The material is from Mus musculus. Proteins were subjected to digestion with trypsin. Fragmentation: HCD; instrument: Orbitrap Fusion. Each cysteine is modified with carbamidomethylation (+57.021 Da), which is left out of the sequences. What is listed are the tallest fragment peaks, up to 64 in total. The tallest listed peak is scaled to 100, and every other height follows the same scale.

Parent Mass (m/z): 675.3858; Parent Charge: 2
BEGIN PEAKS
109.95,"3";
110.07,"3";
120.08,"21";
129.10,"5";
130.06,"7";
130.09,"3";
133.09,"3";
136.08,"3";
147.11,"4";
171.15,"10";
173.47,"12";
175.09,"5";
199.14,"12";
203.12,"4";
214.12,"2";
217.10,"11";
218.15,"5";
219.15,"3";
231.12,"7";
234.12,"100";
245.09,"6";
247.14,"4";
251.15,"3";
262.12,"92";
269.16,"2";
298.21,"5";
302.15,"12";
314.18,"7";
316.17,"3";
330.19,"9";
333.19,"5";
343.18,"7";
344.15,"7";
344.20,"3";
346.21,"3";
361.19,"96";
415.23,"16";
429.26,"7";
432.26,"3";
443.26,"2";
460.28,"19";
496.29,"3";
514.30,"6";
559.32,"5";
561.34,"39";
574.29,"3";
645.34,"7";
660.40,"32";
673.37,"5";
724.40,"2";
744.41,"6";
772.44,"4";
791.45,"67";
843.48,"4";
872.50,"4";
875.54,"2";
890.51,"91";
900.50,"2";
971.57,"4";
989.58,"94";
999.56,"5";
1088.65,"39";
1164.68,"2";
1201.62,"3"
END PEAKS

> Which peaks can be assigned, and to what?
y(1) = 147.11 | y(2) = 218.15 | y(3) = 460.28 | y(4) = 561.34 | y(5) = 660.40 | y(6) = 791.45 | y(7) = 890.51 | y(8) = 989.58 | y(9) = 1088.65 | b(2) = 262.12 | b(3) = 361.19 | b(5) = 559.32 | y(1)-18 = 129.10 | y(1)-17 = 130.09 | y(3)-17 = 443.26 | y(7)-18 = 872.50 | y(8)-18 = 971.57 | b(2)-17 = 245.09 | b(3)-18 = 343.18 | a(2) = 234.12 | a(3) = 333.19 | VV-28 internal = 171.15 | VV internal = 199.14 | VM-28 internal = 203.12 | FV-28 internal = 219.15 | VM internal = 231.12 | FV internal = 247.14 | VVV internal = 298.21 | K(gg)A internal = 314.18 | VVM internal = 330.19 | FVV internal = 346.21 | TK(gg)A internal = 415.23 | VVVM internal = 429.26 | VTK(gg)A internal = 514.30 | F immonium = 120.08

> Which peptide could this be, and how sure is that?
{"NFVVVMVTK(gg)AK": 0.99}

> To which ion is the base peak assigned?
That's a(2) at m/z 234.12, in other words the first 2 residues (NF), charge 1+, minus CO.